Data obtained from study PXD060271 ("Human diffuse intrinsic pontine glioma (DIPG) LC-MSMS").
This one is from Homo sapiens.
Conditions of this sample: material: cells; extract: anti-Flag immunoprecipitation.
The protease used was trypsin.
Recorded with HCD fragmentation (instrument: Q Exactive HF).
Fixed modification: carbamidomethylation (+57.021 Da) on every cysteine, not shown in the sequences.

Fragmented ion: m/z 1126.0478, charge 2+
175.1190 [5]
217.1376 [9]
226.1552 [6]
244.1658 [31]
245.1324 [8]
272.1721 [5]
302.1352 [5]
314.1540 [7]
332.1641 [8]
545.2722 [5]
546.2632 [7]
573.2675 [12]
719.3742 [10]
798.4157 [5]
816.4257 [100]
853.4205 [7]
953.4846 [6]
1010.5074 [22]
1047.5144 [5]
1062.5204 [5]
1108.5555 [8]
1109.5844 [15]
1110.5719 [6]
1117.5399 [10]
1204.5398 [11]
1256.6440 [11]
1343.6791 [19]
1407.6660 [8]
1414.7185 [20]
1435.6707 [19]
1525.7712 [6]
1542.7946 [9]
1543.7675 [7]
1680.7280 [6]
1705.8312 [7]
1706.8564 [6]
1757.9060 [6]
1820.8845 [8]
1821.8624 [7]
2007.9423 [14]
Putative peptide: IMSVDYQASFVGHPPGSAYPK (99%)
Modifications: none | Theoretical neutral mass: 2250.0779 Da | Explained intensity: 76% | Backbone bonds with an ion: 12 of 20 | Protein: Guanine nucleotide exchange protein SMCR8 (SMCR8, Q8TEV9) | Protein positions: 94-114 | Organism: Homo sapiens | Observed mass: 2250.081 Da | Order not shown by the fragments: I1-M2, V4-D5, Y6-Q7, P15-Y19, P20-K21
Marked peaks: 217.1376 = a2, 226.1552 = y2-H2O, 244.1658 = y2, 245.1324 = b2, 302.1352 = internal SVD, 314.1540 = b3-H2O, 332.1641 = b3, 546.2632 = b5, 573.2675 = internal PPGSAY, 719.3742 = y7, 798.4157 = y8-H2O, 816.4257 = y8, 853.4205 = y16++, 953.4846 = y9, 1010.5074 = y10, 1109.5844 = y11, 1117.5399 = precursor-NH3++, 1256.6440 = y12, 1343.6791 = y13, 1414.7185 = y14, 1435.6707 = b13, 1705.8312 = y16, 2007.9423 = b19